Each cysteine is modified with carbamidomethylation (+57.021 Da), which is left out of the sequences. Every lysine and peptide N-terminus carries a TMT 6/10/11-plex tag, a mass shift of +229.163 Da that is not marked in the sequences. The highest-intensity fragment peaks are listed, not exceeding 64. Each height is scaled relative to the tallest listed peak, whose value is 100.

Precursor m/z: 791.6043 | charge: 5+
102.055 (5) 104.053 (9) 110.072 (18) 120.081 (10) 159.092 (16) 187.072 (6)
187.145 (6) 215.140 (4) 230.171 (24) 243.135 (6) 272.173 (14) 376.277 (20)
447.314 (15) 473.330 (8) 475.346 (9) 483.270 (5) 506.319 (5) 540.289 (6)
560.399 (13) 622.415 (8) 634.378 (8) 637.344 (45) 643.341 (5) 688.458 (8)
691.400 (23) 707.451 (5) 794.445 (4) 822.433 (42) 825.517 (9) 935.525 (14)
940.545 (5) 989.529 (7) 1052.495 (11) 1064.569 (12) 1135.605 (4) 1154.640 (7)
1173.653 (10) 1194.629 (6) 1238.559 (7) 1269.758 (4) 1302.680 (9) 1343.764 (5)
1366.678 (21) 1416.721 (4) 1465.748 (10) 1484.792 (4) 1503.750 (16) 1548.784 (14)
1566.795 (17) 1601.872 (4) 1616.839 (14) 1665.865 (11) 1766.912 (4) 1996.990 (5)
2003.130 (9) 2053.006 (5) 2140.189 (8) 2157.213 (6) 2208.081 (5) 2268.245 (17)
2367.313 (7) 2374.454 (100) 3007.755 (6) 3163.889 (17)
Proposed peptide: MM[+15.9949]VDKDGDVTVTNDGATILSMMDVDHQIAK 70% or M[+15.9949]MVDKDGDVTVTNDGATILSMMDVDHQIAK 30%
Species: Homo sapiens | Measured neutral mass: 3952.985 Da
Identified fragments for the leading candidate: {"376.28": "y1", "447.31": "y2", "560.40": "y3", "688.46": "y4", "825.52": "y5", "940.55": "y6", "1154.64": "y8", "643.34": "y9(2+)", "1416.72": "y10", "1503.75": "y11", "1616.84": "y12", "1194.63": "b6", "1366.68": "b8", "1465.75": "b9", "1566.80": "b10", "1665.87": "b11", "1766.91": "b12", "2053.01": "b15", "1302.68": "b8-CH4SO", "1548.78": "b10-H2O", "1601.87": "b11-CH4SO", "2208.08": "b17-NH3", "104.05": "imm M", "110.07": "imm H", "230.17": "intact tag"}

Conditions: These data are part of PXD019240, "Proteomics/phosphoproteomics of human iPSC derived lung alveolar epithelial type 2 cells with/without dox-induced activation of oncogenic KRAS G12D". Material from Homo sapiens was analysed. Conditions of this sample: strain: iPSC line with NKX2-1 GFP and SFTPC tdTomato reporters; material: iPSC-derived alveolar epithelial type 2 cells; genotype: doxycycline-inducible KRAS G12D in AAVS1; extract: whole proteome; tmt mix: doxycycline vs vehicle. Enzyme: trypsin. Instrument for these spectra: Q Exactive HF-X. The software merged each recognised isotope cluster into one peak at charge 1.